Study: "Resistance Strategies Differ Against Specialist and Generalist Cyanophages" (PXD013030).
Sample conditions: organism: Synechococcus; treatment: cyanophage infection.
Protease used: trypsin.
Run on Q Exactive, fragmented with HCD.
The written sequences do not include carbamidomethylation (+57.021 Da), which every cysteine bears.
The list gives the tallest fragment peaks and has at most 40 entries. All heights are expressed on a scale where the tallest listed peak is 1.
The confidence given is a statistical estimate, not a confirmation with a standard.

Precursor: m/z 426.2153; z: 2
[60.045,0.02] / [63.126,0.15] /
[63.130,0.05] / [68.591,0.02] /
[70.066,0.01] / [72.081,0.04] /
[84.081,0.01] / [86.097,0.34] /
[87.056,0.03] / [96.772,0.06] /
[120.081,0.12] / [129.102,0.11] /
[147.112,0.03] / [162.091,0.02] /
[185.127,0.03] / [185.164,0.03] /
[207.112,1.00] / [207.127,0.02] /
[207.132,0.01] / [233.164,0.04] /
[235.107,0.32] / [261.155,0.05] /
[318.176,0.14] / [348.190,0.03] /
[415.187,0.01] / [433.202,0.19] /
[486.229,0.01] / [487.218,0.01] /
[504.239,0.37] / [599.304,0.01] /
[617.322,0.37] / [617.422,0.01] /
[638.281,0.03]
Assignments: a1 (60.045); immonium K-17 (84.081); immonium L/I (86.097); immonium N (87.056); immonium F (120.081); y1-18 (129.102); y1 (147.112); internal IA (185.127); a2 (207.112); b2 (235.107); y2 (261.155); y3 (318.176); b3 (348.190); y4-18 (415.187); y4 (433.202); y5-18 (486.229); y5 (504.239); y6 (617.322)
Sequence: SFIADGNK (confidence 99%)
Theoretical neutral mass: 850.4185 Da
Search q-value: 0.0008
Neutral mass: 850.416 Da
Stretches of unproven order: S1-F2